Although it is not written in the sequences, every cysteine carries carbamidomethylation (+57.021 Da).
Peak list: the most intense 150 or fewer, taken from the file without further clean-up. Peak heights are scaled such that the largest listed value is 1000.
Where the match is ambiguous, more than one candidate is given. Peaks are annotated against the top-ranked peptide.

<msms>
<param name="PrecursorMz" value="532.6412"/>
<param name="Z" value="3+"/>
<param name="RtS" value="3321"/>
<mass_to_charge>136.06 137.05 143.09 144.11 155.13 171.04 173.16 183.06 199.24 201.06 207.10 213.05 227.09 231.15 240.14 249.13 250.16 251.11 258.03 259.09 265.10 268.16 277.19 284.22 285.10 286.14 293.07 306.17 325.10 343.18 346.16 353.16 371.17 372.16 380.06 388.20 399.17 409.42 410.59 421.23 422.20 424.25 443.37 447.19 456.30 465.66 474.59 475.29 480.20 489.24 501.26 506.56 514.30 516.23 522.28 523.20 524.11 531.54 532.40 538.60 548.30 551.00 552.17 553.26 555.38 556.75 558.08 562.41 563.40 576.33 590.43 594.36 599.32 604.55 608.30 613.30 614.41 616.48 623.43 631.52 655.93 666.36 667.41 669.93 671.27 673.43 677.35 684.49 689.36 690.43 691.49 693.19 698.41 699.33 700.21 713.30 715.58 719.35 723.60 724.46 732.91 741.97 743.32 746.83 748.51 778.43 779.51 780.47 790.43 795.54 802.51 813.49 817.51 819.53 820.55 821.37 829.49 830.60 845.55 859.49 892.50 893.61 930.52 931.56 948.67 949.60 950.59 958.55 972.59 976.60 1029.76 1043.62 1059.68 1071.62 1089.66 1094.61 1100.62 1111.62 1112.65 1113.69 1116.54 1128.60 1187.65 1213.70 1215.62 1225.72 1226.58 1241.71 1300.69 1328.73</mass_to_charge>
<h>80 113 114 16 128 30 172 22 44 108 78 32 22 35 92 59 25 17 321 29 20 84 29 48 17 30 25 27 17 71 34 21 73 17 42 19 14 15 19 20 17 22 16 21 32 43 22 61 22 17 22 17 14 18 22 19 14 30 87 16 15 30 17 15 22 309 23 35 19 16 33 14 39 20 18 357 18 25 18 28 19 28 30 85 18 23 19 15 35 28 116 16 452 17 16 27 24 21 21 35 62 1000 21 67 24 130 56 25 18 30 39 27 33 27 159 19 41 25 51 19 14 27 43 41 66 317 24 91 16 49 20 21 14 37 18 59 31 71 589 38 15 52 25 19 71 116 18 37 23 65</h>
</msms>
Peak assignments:
155.13,y1
268.16,y2
424.25,y4
590.43,y5
691.49,y6
820.55,y7
949.60,y8
475.29,y8 2+
1112.65,y9
556.75,y9 2+
1225.72,y10
613.30,y10 2+
669.93,y11 2+
698.41,y12 2+
741.97,y13 2+
201.06,b2
258.03,b3
371.17,b4
1328.73,b12
137.05,y1-H2O
673.43,y6-H2O
240.14,b3-H2O
173.16,a2
136.06,imm. Y
372.16,b4 iso1
821.37,y7 iso1
950.59,y8 iso1
1113.69,y9 iso1
1226.58,y10 iso1
Best candidate: ISGLIYEETR[Label:13C(6)15N(4)]GVLK[Label:13C(6)15N(2)]
Conf.: almost certain
PTMs: a heavy SILAC label on R10 and a heavy SILAC label on K14 | Calculated monoisotopic mass: 1594.9049 Da | Backbone bonds with an ion: 12 of 13 | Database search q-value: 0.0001 | Neutral mass: 1594.902 Da | Residues whose order the peaks leave open: G11-V12

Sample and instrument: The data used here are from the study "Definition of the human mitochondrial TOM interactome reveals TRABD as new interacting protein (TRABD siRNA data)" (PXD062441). organism=Homo sapiens. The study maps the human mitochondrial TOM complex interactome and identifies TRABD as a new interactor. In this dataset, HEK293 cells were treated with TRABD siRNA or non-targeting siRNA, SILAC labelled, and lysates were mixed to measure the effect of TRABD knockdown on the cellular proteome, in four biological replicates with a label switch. Recorded for this sample: strain: HEK293 Flp-In T-REx; material: whole cell lysate; medium: SILAC DMEM high glucose with 10% dialyzed FBS; time: 72 h after siRNA transfection; silac mix: TRABD siRNA versus non-targeting siRNA. The enzyme used for digestion was trypsin. The mass spectrometer used was Orbitrap Ascend, with HCD as the fragmentation method. Fragment masses are of low resolution, good to about 0.5 m/z.